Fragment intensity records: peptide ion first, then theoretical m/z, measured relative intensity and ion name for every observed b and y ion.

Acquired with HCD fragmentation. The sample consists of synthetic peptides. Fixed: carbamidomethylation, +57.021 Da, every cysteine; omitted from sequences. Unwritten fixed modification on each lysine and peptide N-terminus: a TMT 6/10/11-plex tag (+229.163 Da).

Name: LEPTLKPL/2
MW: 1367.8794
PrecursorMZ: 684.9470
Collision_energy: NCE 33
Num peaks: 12
229.155 3 y2
343.254 26 b1
472.297 64 b2
570.873 100 b6++
586.413 10 y3
619.400 4 b7++
670.397 5 b4
699.497 3 y4
783.481 9 b5
897.597 50 y6
1026.640 13 y7
1140.739 2 b6

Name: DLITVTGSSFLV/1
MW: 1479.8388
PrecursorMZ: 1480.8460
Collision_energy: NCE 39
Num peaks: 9
345.197 95 b1
458.281 100 b2
571.365 69 b3
672.413 56 b4
771.481 15 b5
872.529 9 b6
929.551 6 b7
1016.583 5 b8
1103.615 2 b9

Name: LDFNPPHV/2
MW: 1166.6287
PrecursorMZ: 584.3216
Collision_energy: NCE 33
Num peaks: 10
255.145 14 y2
343.254 4 b1
352.198 15 y3
449.251 38 y4
458.281 19 b2
525.782 20 b7++
605.350 16 b3
710.362 1 y6
719.393 100 b4
816.445 7 b5

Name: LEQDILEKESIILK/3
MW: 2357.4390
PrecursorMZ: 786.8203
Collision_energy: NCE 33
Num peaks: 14
343.254 33 b1
376.276 67 y1
489.360 33 y2
602.444 33 y3
644.934 67 y7++
714.429 33 b8++
715.382 67 b4
778.950 100 b9++
802.560 33 y5
822.539 67 y10++
879.008 67 b11++
935.551 33 b12++
944.082 33 y12++
1008.603 33 y13++

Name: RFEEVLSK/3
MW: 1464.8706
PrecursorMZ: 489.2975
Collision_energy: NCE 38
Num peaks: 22
193.639 8 b1++
232.158 2 y2++
267.173 2 b2++
288.700 2 y3++
331.695 22 b3++
376.276 49 y1
386.271 4 b1
396.216 70 b4++
445.750 25 b5++
463.308 100 y2
502.292 16 b6++
533.340 1 b2
545.808 8 b7++
576.392 52 y3
662.382 4 b3
675.460 13 y4
791.425 17 b4
804.503 5 y5
890.493 11 b5
1003.577 5 b6
1080.614 2 y7
1090.609 2 b7

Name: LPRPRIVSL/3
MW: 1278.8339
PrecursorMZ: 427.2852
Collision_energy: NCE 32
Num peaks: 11
132.102 77 y1
219.134 88 y2
298.708 100 b3++
343.254 73 b1
347.234 6 b4++
425.285 23 b5++
469.301 38 y8++
481.827 6 b6++
531.361 13 b7++
574.877 8 b8++
684.440 62 y6

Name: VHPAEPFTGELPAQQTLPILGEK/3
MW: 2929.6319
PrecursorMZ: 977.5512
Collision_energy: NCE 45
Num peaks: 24
233.652 2 b2++
282.179 6 b3++
317.697 11 b4++
329.239 62 b1
376.276 32 y1
382.219 22 b5++
430.745 17 b6++
466.298 100 b2
505.318 8 y2
554.803 1 b8++
562.340 39 y3
563.350 13 b3
583.314 3 b9++
634.387 21 b4
647.835 3 b10++
675.424 29 y4
763.430 45 b5
788.508 5 y5
860.483 2 b6
885.561 25 y6
998.645 2 y7
1007.551 2 b7
1165.620 1 b9
1294.663 5 b10

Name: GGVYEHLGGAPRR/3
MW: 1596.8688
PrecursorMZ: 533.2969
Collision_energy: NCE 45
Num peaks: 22
175.119 76 y1
214.640 1 y3++
287.192 9 b1
307.180 2 y6++
344.213 29 b2
363.722 3 y7++
428.273 4 y3
432.252 4 y8++
436.727 16 b6++
443.282 100 b3
499.310 2 y4
521.780 2 b8++
550.290 3 b9++
556.331 3 y5
606.345 77 b4
613.353 22 y6
656.349 2 y12++
726.437 9 y7
735.387 92 b5
863.496 2 y8
872.446 4 b6
985.530 1 b7

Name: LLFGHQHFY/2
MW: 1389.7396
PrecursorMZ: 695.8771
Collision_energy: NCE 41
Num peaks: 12
182.081 3 y1
329.150 6 y2
343.254 42 b1
399.247 12 b5++
456.338 50 b2
463.276 16 b6++
466.208 7 y3
531.806 2 b7++
603.407 40 b3
660.428 100 b4
797.487 40 b5
925.546 20 b6

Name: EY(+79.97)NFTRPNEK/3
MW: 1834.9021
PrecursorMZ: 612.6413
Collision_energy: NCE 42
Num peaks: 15
358.711 15 y4++
359.213 33 b1
376.276 50 y1
436.761 11 y5++
505.318 23 y2
602.242 12 b2
617.841 6 y8++
619.361 29 y3
666.303 4 b8++
716.285 46 b3
716.414 100 y4
730.824 10 b9++
739.356 12 y9++
863.354 17 b4
964.401 8 b5

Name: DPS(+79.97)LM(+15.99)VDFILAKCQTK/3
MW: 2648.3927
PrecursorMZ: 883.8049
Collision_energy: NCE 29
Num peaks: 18
345.197 100 b1
376.276 10 y1
477.323 2 y2
561.839 5 y5++
597.357 8 y6++
609.248 2 b3
653.899 8 y7++
710.442 2 y8++
722.332 2 b4
765.413 6 y4
783.976 24 y9++
841.489 13 y10++
891.023 9 y11++
943.001 2 b12++
964.541 6 y12++
1021.083 9 y13++
1083.463 5 b7
1153.109 18 y15++

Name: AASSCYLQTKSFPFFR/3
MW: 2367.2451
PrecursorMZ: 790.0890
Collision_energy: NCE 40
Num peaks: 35
175.119 100 y1
301.207 79 b1
322.187 16 y2
372.244 48 b2
459.276 41 b3
469.256 6 y3
546.308 40 b4
566.309 70 y4
579.337 8 y7++
629.861 9 y8++
693.890 12 y9++
706.339 92 b5
713.377 22 y5
750.432 10 y10++
784.929 17 b10++
800.409 35 y6
828.445 23 b11++
831.964 4 y11++
869.402 69 b6
901.979 10 b12++
911.979 5 y12++
950.506 4 b13++
955.495 8 y13++
982.487 35 b7
999.011 9 y14++
1034.530 12 y15++
1097.574 17 b15++
1110.545 22 b8
1157.667 14 y7
1211.593 14 b9
1258.715 23 y8
1386.773 21 y9
1499.857 11 y10
1662.921 5 y11
1909.983 3 y13

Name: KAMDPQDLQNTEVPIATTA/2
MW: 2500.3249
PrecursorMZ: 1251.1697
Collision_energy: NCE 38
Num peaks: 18
191.103 7 y2
292.150 2 y3
363.187 2 y4
573.324 11 y6
587.428 17 b1
658.465 9 b2
743.410 28 b9++
789.506 9 b3
800.432 19 b10++
850.956 9 b11++
904.533 100 b4
915.477 16 b12++
965.011 3 b13++
1129.644 4 b6
1244.671 15 b7
1357.755 5 b8
1485.814 2 b9
1829.947 1 b12